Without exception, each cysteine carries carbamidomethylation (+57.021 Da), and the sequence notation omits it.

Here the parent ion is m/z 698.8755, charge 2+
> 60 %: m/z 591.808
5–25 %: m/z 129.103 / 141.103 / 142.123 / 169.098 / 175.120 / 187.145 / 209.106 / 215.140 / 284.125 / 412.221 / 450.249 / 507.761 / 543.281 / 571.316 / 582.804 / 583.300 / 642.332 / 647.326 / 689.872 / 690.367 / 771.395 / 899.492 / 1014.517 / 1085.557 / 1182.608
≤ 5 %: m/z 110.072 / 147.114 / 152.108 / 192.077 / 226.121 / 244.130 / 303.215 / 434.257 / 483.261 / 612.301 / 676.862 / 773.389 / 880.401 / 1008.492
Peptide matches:
  LTPADKAEHMKR [0.99]
Explained intensity: 87% | Bond coverage: 10 of 11
Annotated peaks: y1 175.120 | y2 303.215 | y3 434.257 | y4 571.316 | y6 771.395 | y7 899.492 | y7++ 450.249 | y8 1014.517 | y8++ 507.761 | y9 1085.557 | y9++ 543.281 | y10 1182.608 | y10++ 591.808 | y11++ 642.332 | b2 215.140 | y10-H2O++ 582.804 | y10-NH3++ 583.300 | a2 187.145 | precursor-H2O++ 689.872 | precursor-NH3++ 690.367 | int PA-CO 141.103 | int PA 169.098 | int DK 244.130 | int PAD 284.125 | int PADK 412.221 | int PADKA 483.261 | int PADKAE 612.301 | imm H 110.072

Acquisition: Sample origin: Homo sapiens. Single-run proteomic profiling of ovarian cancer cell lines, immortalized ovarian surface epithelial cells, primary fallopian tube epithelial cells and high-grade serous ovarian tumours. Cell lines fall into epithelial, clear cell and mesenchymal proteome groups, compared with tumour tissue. Sample details: material: cell line; strain: IOSE397. The enzyme used for digestion was trypsin. Fragmentation: HCD.